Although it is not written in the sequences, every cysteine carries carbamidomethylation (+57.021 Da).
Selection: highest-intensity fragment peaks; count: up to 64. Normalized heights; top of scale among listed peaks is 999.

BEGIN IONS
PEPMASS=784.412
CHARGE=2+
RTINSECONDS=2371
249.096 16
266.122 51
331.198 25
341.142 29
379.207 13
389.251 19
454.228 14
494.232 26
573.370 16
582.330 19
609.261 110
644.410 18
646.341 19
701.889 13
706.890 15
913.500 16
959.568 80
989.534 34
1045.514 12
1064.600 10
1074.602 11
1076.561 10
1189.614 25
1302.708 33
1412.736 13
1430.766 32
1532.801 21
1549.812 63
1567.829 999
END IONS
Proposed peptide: HQLDDPAFAALLTR
Match confidence: 0.99
Molecular formula: C70H110N20O21
Calculated monoisotopic mass: 1566.8154 Da
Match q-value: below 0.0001
Protein match: Beta-xylanase (CCNA_03137, A0A0H3CBI1)
Position in protein: 48-61
Order not fixed by the main ion series: P6-F8, A10-L11, L12-R14
Labelled peaks: 1567.829: precursor | 609.261: b5 | 959.568: y9 | 266.122: b2 | 1302.708: y12 | 1430.766: y13 | 494.232: b4 | 1189.614: y11 | 389.251: y3 | 644.410: y6 | 249.096: b2-NH3 | 573.370: y5 | 706.890: y13-H2O^2+ | 1412.736: y13-H2O | 379.207: b3 | 1074.602: y10

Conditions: Sample source (organism): Caulobacter vibrioides NA1000. Sample details: strain: NA1000; material: whole cells. Protease: trypsin. Acquisition was done on timsTOF Pro.